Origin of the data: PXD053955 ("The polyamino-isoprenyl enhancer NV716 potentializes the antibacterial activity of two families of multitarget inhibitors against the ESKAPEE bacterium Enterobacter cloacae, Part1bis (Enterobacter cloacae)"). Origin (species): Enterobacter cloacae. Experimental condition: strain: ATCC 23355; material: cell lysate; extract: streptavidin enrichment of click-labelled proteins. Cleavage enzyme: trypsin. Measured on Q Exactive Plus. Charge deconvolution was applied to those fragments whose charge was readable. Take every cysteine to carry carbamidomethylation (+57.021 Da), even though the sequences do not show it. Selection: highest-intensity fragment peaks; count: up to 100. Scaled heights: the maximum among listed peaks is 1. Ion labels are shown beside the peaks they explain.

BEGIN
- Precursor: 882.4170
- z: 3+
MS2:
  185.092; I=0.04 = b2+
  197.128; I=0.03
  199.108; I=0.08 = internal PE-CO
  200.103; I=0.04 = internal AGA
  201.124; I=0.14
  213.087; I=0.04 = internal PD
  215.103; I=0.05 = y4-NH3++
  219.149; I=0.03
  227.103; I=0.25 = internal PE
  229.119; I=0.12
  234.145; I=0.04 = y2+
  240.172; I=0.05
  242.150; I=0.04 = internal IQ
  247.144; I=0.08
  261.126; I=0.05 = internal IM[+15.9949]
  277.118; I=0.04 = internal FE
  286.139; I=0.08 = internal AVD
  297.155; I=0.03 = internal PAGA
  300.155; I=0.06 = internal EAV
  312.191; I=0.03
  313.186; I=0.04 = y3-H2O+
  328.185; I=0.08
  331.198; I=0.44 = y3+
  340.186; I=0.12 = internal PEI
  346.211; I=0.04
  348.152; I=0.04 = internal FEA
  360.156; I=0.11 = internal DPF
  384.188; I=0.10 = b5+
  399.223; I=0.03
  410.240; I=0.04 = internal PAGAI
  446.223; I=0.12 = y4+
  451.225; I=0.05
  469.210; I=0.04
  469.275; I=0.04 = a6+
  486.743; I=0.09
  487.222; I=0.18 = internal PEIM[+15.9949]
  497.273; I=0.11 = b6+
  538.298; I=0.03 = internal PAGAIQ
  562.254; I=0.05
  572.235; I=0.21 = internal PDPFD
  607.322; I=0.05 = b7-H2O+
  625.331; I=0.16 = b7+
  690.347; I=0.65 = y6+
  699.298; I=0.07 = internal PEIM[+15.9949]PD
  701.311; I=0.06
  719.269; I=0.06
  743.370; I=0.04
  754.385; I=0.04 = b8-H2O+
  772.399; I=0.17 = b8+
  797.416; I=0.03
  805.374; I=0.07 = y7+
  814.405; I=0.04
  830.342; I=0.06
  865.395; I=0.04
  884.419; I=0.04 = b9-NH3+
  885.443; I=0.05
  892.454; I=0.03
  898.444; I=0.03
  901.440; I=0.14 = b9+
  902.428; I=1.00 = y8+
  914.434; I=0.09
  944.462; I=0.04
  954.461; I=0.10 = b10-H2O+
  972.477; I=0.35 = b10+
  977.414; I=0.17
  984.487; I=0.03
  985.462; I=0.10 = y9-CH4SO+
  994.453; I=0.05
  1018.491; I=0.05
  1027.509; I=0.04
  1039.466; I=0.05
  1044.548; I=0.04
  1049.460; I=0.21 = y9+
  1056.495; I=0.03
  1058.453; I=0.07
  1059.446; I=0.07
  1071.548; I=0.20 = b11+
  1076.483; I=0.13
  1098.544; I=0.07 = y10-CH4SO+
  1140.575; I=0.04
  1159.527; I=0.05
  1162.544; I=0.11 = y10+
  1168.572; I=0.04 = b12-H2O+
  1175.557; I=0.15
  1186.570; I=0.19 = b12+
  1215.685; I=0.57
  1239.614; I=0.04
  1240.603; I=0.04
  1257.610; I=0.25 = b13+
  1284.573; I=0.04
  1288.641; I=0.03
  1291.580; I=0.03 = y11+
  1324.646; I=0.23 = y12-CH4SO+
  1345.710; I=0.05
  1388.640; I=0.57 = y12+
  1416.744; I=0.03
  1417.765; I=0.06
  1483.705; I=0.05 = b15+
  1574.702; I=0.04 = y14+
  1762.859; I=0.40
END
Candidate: SPAGAIQFEAVDAPEIM[+15.9949]PDPFDPSK
Chance of being right: 98%
Modifications: oxidation on M17
Molecular formula: C118H177N27O40S
Monoisotopic mass: 2644.2367 Da
Backbone bonds with an ion: 19 of 24
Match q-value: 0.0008
Stretches of unproven order: S1-P2, A3-A5, P20-F21, S24-K25